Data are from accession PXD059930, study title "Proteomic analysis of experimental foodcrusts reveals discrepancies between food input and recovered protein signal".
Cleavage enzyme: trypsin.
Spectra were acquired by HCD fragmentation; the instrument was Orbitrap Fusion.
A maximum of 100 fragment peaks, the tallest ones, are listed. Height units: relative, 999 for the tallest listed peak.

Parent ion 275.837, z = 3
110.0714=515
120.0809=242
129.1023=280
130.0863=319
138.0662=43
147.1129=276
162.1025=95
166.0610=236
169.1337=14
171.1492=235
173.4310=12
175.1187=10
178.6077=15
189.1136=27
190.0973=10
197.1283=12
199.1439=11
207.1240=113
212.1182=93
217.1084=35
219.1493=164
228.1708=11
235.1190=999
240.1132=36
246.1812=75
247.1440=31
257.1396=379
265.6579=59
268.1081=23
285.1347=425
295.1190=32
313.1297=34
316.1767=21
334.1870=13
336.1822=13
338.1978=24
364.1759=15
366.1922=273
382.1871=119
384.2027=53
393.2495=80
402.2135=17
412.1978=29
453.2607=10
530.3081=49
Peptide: VVPHFVK [very high, 99%]
Modifications: none | Elemental formula: C41H64N10O8 | Backbone bonds with an ion: 5 of 6 | Neutral mass: 824.489 Da | Stretches of unproven order: none
Fragment assignments:
110.07: immonium H
120.08: immonium F
129.10: y1-H2O
130.09: y1-NH3
147.11: y1
171.15: a2
197.13: y3++
199.14: b2
207.12: int(PH-CO)
219.15: int(FV-CO)
228.17: y2-H2O
235.12: int(PH)
246.18: y2
247.14: int(FV)
257.14: int(HF-CO)
265.66: y4++
285.13: int(HF)
334.19: int(VPH)
382.19: int(PHF)
384.20: int(HFV)
393.25: y3
530.31: y4